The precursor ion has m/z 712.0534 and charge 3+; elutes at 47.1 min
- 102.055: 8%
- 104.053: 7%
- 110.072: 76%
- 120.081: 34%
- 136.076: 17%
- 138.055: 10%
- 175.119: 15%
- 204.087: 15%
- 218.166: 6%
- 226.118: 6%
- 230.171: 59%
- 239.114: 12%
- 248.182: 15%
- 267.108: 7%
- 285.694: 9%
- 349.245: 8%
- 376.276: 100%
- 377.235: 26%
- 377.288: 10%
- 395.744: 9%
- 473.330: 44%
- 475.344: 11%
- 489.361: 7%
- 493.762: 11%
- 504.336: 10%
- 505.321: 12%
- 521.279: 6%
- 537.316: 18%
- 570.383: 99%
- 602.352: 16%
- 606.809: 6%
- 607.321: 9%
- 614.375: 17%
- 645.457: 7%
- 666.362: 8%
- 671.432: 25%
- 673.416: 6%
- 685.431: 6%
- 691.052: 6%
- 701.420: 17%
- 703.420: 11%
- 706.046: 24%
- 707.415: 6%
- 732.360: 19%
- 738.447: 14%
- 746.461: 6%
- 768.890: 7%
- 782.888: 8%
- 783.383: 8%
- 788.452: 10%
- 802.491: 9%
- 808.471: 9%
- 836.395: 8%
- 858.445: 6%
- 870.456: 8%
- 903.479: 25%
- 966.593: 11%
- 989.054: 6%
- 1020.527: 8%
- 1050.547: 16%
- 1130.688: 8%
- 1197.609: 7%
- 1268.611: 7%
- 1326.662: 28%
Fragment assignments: imm E 102.055 | imm H 110.072 | imm F 120.081 | PQ internal 226.118 | tag ion 230.171 | HT internal 239.114 | EH internal 267.108 | y3^2+ 285.694 | a1 349.245 | y1 376.276 | b1 377.235 | y5-H2O^2+ 395.744 | y2 473.330 | y3 570.383 | b3 602.352 | y4 671.432 | b4 701.420 | precursor-H2O^3+ 706.046 | b10^2+ 732.360 | b11^2+ 782.888 | b11^2+ M+1 783.383 | b5 788.452 | y13-H2O^2+ 870.456 | b6 903.479 | b7 1050.547 | b8 1197.609 | b9 1326.662
Proposed sequence: [TMT6plex]-FPQVSN[Deamidated]FFEHTPPK[TMT6plex]
P(correct): 99%
Alternatives: -
Elemental formula: C96[13C]8H150N20[15N]2O26
Theoretical neutral mass: 2133.1301 Da
Mass error: +3.9 ppm
Share of listed intensity explained: 67%
Bonds covered: 12 of 13
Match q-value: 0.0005
Neutral mass: 2133.138 Da
Order taken from the database: P2-Q3

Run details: Taxon: Rattus norvegicus. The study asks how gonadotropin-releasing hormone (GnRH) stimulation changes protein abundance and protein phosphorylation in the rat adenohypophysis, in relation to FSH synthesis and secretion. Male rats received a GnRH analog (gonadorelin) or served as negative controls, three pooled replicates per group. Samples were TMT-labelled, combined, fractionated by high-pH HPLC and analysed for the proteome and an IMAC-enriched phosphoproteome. Sample conditions: material: adenohypophysis; multiplexed conditions: negative control and GnRH (gonadorelin) treated. Digest: trypsin. Precursors were fragmented using HCD; instrument: Q Exactive HF.